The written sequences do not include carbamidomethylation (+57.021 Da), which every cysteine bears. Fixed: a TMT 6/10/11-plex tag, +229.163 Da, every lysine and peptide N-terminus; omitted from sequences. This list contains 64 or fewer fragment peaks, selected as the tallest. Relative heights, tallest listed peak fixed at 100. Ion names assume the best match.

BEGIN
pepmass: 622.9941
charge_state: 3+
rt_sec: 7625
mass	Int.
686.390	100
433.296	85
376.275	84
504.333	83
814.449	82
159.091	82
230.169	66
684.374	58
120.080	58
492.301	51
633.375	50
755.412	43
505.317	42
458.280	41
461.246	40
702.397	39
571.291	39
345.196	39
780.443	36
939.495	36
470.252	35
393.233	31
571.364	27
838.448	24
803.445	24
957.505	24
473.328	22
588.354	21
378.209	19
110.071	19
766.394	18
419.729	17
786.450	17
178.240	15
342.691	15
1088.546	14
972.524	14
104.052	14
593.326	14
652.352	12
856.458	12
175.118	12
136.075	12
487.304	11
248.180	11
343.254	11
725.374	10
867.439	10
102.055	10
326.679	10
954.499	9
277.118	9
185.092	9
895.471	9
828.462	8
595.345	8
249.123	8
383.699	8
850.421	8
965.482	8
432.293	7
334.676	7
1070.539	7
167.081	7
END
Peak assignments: 686.390 [b4], 376.275 [y1], 814.449 [b5], 159.091 [imm(W)], 230.169 [whole tag], 505.317 [y2], 458.280 [b2], 702.397 [y4-CH4SO], 345.196 [b1], 571.364 [b3], 803.445 [y5-CH4SO], 588.354 [y3-CH4SO], 766.394 [y4], 786.450 [a5], 104.052 [imm(M)], 652.352 [y3], 487.304 [y2-H2O], 867.439 [y5], 102.055 [imm(E)], 326.679 [y3++], 383.699 [y4++], 850.421 [y5-NH3]
Proposed sequence: DILDQWTNM[+15.9949]EK
Certainty: 0.99
Modified residues: oxidation on M9
Formula: C76[13C]8H133N17[15N]2O26S
Calculated mass: 1865.9599 Da
Precursor error: +0.3 ppm
Backbone bonds with an ion: 10 of 10
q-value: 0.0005
Organism: Felis catus
Precursor neutral mass: 1865.960 Da

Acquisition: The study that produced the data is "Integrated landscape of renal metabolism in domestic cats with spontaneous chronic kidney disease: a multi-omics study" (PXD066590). Species of origin: Felis catus. Experimental condition: material: kidney cortex. The proteins had been digested by trypsin. Instrument for these spectra: Orbitrap Fusion Lumos.